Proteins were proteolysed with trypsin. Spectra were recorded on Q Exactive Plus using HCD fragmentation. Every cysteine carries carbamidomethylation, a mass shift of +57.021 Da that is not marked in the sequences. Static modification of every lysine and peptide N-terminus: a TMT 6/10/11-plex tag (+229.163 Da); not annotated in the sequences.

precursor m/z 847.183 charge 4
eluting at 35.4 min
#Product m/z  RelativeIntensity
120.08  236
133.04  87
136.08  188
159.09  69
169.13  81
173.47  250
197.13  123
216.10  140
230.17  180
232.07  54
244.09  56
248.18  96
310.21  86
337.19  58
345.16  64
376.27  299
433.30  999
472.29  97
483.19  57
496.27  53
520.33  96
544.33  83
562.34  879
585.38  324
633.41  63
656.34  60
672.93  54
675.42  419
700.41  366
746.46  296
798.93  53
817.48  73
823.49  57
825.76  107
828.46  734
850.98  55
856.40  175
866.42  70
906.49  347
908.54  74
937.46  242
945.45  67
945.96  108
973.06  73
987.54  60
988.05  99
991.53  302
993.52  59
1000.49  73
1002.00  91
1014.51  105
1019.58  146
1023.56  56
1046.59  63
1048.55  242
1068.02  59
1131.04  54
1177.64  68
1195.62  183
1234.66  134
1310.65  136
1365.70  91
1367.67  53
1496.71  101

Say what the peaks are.
376.27: y1
433.30: y2
562.34: y3
675.42: y4
746.46: y5
906.49: y6
1019.58: y7
1177.64: y9
1234.66: y10
1365.70: y11
472.29: b2
585.38: b3
700.41: b4
828.46: b5
991.53: b6
1048.55: b7
1195.62: b8
1310.65: b9
1367.67: b10
1496.71: b11
544.33: y3-H2O
169.13: int(PV-CO)
197.13: int(PV)
216.10: int(NT)
232.07: int(CA)
244.09: int(N(+0.98)Q)
310.21: int(PVI)
345.16: int(ALC)
483.19: int(YGFD)
120.08: immonium F
133.04: immonium C(cam)
136.08: immonium Y
230.17: tag ion

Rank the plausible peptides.
ELLN(+0.98)QYGFDGENTPVIMGSALCALEGK
Confidence in the match: 98%

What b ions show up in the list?
b2, b3, b4, b5, b6, b7, b8, b9, b10 and b11.

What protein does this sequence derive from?
Elongation factor Tu (CTHT_0065730, G0SGB5, Chaetomium thermophilum), residues 198 to 224.